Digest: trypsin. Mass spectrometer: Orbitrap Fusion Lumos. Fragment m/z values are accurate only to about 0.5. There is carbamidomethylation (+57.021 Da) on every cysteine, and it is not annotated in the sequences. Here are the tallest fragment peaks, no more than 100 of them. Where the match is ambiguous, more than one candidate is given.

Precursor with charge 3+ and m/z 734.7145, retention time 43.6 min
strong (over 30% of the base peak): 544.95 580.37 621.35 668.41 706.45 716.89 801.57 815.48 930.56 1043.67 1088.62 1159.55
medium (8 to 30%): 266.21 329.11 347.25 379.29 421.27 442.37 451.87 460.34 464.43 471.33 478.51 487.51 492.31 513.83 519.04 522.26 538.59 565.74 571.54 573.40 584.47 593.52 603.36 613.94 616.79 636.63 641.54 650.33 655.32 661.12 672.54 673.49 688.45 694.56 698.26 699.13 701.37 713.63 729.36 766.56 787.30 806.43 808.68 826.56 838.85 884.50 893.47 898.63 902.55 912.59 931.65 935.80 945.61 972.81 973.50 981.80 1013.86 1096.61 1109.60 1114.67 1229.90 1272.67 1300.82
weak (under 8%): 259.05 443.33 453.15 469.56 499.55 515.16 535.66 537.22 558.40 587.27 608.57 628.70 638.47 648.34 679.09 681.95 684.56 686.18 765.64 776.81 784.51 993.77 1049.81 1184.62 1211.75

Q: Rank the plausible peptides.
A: DGRLPEFSADAIEEVILEAK - 0.99

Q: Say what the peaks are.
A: 347.25 -> y3, 442.37 -> b4 or y4-H2O, 451.87 -> b8^2, 460.34 -> y4, 487.51 -> b9^2, 544.95 -> b10^2, 571.54 -> b11-H2O^2, 573.40 -> y5, 580.37 -> b11^2, 668.41 -> b6, 672.54 -> y6, 673.49 -> y6 M+1, 694.56 -> y13^2, 701.37 -> b13^2, 784.51 -> y7-NH3, 801.57 -> y7, 806.43 -> b15-H2O^2, 815.48 -> b7 or b15^2, 884.50 -> b8-H2O, 902.55 -> b8, 912.59 -> y8-H2O, 930.56 -> y8, 931.65 -> y8 M+1, 973.50 -> b9, 1043.67 -> y9, 1088.62 -> b10, 1114.67 -> y10, 1159.55 -> b11, 1211.75 -> y11-H2O, 1272.67 -> b12, 1300.82 -> y12

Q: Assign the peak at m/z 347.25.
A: m/z 347.25 is identified as y3, representing the last 3 residues (EAK), charge 1+.

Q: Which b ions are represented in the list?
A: b6, b8, b9, b10, b11, b12 and b13.

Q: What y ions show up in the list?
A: y3, y4, y5, y6, y7, y8, y9, y10, y12 and y13.

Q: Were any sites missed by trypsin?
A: 1 in total, after R3.